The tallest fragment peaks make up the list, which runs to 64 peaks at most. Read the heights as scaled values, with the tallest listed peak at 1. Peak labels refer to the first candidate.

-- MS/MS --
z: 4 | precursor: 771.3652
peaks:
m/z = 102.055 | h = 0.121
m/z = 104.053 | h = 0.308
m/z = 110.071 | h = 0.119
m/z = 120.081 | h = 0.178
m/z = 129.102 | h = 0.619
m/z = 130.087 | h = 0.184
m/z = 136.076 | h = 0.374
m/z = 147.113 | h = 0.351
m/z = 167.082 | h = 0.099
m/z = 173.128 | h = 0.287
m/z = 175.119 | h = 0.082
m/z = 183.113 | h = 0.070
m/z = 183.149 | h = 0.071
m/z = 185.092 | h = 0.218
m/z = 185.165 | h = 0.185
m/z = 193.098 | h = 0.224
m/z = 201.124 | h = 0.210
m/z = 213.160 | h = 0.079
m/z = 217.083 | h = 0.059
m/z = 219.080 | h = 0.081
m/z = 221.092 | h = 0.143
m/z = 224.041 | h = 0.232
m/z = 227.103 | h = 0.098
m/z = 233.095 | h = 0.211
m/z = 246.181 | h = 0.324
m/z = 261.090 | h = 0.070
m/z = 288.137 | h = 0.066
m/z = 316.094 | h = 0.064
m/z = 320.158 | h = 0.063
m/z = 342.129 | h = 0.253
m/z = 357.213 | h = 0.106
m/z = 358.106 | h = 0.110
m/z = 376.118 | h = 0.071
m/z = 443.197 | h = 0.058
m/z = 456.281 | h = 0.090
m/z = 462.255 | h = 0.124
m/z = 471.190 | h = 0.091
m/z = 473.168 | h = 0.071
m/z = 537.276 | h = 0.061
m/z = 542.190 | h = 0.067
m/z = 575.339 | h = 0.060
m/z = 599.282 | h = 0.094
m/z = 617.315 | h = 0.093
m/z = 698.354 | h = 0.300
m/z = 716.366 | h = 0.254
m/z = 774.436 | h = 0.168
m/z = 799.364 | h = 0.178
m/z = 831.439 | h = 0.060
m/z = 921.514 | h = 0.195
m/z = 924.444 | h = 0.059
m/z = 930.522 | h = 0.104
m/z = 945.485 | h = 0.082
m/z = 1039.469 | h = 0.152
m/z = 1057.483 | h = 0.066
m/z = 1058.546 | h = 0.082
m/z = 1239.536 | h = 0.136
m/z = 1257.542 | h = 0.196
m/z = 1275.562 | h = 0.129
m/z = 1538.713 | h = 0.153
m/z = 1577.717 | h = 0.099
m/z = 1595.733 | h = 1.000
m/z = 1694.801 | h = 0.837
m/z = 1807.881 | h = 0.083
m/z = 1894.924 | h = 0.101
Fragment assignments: 147.113 = y1, 246.181 = y2, 462.255 = y4, 575.339 = y5, 774.436 = y7, 921.514 = y8, 1538.713 = y13, 1595.733 = y14, 1694.801 = y15, 1807.881 = y16, 1894.924 = y17, 261.090 = b2, 376.118 = b3, 716.366 = b6, 1057.483 = b9, 1275.562 = b11, 129.102 = y1-H2O, 130.087 = y1-NH3, 357.213 = y3-H2O, 1577.717 = y14-H2O, 358.106 = b3-H2O, 471.190 = b4-H2O, 599.282 = b5-H2O, 698.354 = b6-H2O, 924.444 = b8-H2O, 1039.469 = b9-H2O, 1257.542 = b11-H2O, 102.055 = a1, 233.095 = a2, 173.128 = int. SI-CO, 183.113 = int. SI-H2O, 185.165 = int. IV-CO, 193.098 = int. GY-CO, 201.124 = int. SI, 213.160 = int. IV, 217.083 = int. SE, 219.080 = int. MS, 221.092 = int. GY, 227.103 = int. PE, 320.158 = int. VGY, 342.129 = int. PED, 456.281 = int. DLKV, 473.168 = int. PEDM, 104.053 = immonium M, 110.071 = immonium H, 120.081 = immonium F, 136.076 = immonium Y
Possible identities:
- EMDLKVPEDMSIVGYDDSHFAQISEVK (prob. 99%)
Mods: none
Formula: C134H208N32O47S2
Calculated monoisotopic mass: 3081.4311 Da
Precursor mass error: +0.2 ppm
Explained intensity: 84%
Bond coverage: 15 of 26
Protein: Arabinose metabolism transcriptional repressor (araR, P96711)
Observed mass: 3081.432 Da
Order not shown by the fragments: E1-M2, L4-V6, P7-D9, Y15-H19, A21-Q22, S24-E25

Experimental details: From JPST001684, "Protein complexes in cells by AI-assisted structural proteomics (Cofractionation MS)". Origin (species): Bacillus subtilis subsp. subtilis str. 168. The sample: strain: 168. Peptides were generated by digestion with trypsin. Instrument used: Q Exactive.